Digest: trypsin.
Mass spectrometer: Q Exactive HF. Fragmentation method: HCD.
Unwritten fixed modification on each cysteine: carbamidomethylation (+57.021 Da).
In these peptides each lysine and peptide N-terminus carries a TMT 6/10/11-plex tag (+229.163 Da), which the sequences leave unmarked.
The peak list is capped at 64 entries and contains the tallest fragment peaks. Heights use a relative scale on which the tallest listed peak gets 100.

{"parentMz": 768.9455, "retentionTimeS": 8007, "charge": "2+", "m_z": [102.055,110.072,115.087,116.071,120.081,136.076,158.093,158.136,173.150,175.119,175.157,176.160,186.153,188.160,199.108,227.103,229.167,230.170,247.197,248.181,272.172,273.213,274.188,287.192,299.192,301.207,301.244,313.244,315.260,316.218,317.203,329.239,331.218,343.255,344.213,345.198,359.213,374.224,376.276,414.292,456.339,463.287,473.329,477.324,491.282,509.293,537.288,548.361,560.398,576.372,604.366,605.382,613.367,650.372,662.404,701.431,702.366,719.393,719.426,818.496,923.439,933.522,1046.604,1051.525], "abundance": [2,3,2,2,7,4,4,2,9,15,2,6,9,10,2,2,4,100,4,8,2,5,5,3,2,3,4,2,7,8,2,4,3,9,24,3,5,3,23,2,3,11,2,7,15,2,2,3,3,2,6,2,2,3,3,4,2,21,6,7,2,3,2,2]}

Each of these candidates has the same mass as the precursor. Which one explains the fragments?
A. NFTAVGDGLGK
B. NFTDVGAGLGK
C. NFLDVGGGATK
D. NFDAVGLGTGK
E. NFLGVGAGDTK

NFLDVGGGATK, labeled C.

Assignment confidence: very high, 99%
Fragment assignments: [(120.081, "imm. F"), (230.170, "cleaved tag"), (316.218, "a1"), (344.213, "b1"), (376.276, "y1"), (463.287, "a2"), (477.324, "y2"), (491.282, "b2"), (548.361, "y3"), (576.372, "a3"), (604.366, "b3"), (605.382, "y4"), (662.404, "y5"), (702.366, "b4-NH3"), (719.393, "b4"), (719.426, "y6"), (818.496, "y7"), (933.522, "y8"), (1046.604, "y9")]